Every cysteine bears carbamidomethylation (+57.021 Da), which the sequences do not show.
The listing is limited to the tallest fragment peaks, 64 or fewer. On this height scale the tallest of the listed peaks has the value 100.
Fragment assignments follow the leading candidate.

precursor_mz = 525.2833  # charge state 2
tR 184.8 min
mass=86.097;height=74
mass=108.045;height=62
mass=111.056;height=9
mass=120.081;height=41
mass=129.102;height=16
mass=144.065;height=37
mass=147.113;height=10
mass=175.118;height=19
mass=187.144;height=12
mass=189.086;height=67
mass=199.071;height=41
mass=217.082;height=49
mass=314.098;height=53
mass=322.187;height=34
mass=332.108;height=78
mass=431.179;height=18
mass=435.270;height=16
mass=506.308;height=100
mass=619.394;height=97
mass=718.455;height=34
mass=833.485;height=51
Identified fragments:
506.31	y4
619.39	y5
332.11	b3
86.10	imm L/I
189.09	a2
314.10	b3-H2O
833.49	y7
217.08	b2
120.08	imm F
199.07	b2-H2O
322.19	y2
718.46	y6
175.12	y1
431.18	b4
435.27	y3
Proposed peptides:
#1 DTDVLALFR (prob. 0.99)
Molecular formula: C47H76N12O15 | Calculated mass: 1048.5553 Da | Explained intensity: 84% | Backbone bonds with an ion: 7 of 8 | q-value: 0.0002 | Precursor neutral mass: 1048.552 Da

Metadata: Experimental condition: organism: Thalassiosira pseudonana; strain: CCMP1335; material: whole cells; treatment: zinc added (no cobalt); time: log phase; medium: EDTA-buffered trace metal seawater medium. The peptides come from proteins digested with trypsin. MS instrument: Q Exactive.